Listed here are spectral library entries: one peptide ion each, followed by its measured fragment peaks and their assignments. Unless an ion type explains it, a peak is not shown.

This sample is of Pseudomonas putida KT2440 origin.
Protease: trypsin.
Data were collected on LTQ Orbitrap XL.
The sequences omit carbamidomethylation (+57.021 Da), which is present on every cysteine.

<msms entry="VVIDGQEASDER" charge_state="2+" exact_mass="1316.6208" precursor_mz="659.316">
<peak_list>
<p mass_to_charge="101.071" I="295" annotation="imm Q"/>
<p mass_to_charge="171.148" I="999" annotation="a2"/>
<p mass_to_charge="199.144" I="949" annotation="b2"/>
<p mass_to_charge="304.162" I="291" annotation="y2"/>
<p mass_to_charge="577.260" I="106" annotation="y5"/>
<p mass_to_charge="706.294" I="203" annotation="y6"/>
<p mass_to_charge="891.378" I="435" annotation="y8"/>
<p mass_to_charge="1006.404" I="751" annotation="y9"/>
<p mass_to_charge="1119.490" I="652" annotation="y10"/>
</peak_list>
</msms>
Chance of being right: 99%

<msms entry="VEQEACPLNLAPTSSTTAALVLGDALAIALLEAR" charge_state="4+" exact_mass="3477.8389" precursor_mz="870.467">
<peak_list>
<p mass_to_charge="246.155" I="203" annotation="y2"/>
<p mass_to_charge="325.185" I="213" annotation="internal-PLN"/>
<p mass_to_charge="357.177" I="60" annotation="b3"/>
<p mass_to_charge="375.197" I="272" annotation="y3"/>
<p mass_to_charge="488.284" I="343" annotation="y4"/>
<p mass_to_charge="557.253" I="197" annotation="b5"/>
<p mass_to_charge="601.366" I="498" annotation="y5"/>
<p mass_to_charge="672.401" I="669" annotation="y6"/>
<p mass_to_charge="717.281" I="457" annotation="b6"/>
<p mass_to_charge="785.484" I="647" annotation="y7"/>
<p mass_to_charge="856.520" I="751" annotation="y8"/>
<p mass_to_charge="927.425" I="58" annotation="b8"/>
<p mass_to_charge="969.609" I="292" annotation="y9"/>
<p mass_to_charge="1041.461" I="235" annotation="b9"/>
<p mass_to_charge="1154.547" I="59" annotation="b10"/>
<p mass_to_charge="1212.687" I="999" annotation="y12"/>
<p mass_to_charge="1225.587" I="310" annotation="b11"/>
<p mass_to_charge="1325.768" I="524" annotation="y13"/>
<p mass_to_charge="1424.838" I="137" annotation="y14"/>
</peak_list>
</msms>
Chance of being right: 99%

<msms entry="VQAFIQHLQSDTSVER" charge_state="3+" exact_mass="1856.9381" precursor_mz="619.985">
<peak_list>
<p mass_to_charge="175.118" I="131" annotation="y1"/>
<p mass_to_charge="211.106" I="404" annotation="b2-NH3"/>
<p mass_to_charge="219.113" I="134" annotation="internal-AF"/>
<p mass_to_charge="228.134" I="880" annotation="b2"/>
<p mass_to_charge="586.289" I="395" annotation="y10++"/>
<p mass_to_charge="591.306" I="168" annotation="y5"/>
<p mass_to_charge="641.805" I="170" annotation="y11-NH3++"/>
<p mass_to_charge="706.857" I="134" annotation="y12++"/>
<p mass_to_charge="780.393" I="262" annotation="y13++"/>
<p mass_to_charge="793.362" I="370" annotation="y7"/>
<p mass_to_charge="815.910" I="999" annotation="y14++"/>
<p mass_to_charge="871.419" I="357" annotation="y15-NH3++"/>
<p mass_to_charge="921.423" I="553" annotation="y8"/>
<p mass_to_charge="1034.505" I="493" annotation="y9"/>
<p mass_to_charge="1171.573" I="397" annotation="y10"/>
</peak_list>
</msms>
Chance of being right: 99%

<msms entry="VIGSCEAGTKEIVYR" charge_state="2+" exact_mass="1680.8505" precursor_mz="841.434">
<peak_list>
<p mass_to_charge="175.118" I="55" annotation="y1"/>
<p mass_to_charge="185.165" I="358" annotation="a2"/>
<p mass_to_charge="213.161" I="60" annotation="b2"/>
<p mass_to_charge="243.133" I="26" annotation="internal-EI"/>
<p mass_to_charge="338.181" I="52" annotation="y2"/>
<p mass_to_charge="437.253" I="27" annotation="y3"/>
<p mass_to_charge="550.336" I="25" annotation="y4"/>
<p mass_to_charge="663.326" I="65" annotation="y11++"/>
<p mass_to_charge="706.848" I="114" annotation="y12++"/>
<p mass_to_charge="735.354" I="999" annotation="y13++"/>
<p mass_to_charge="791.897" I="265" annotation="y14++"/>
<p mass_to_charge="832.416" I="61" annotation="p-H2O++"/>
<p mass_to_charge="832.934" I="26" annotation="p-NH3++"/>
<p mass_to_charge="965.543" I="341" annotation="y8"/>
<p mass_to_charge="1036.577" I="272" annotation="y9"/>
<p mass_to_charge="1165.614" I="111" annotation="y10"/>
<p mass_to_charge="1325.656" I="64" annotation="y11"/>
<p mass_to_charge="1469.703" I="348" annotation="y13"/>
</peak_list>
</msms>
Chance of being right: 99%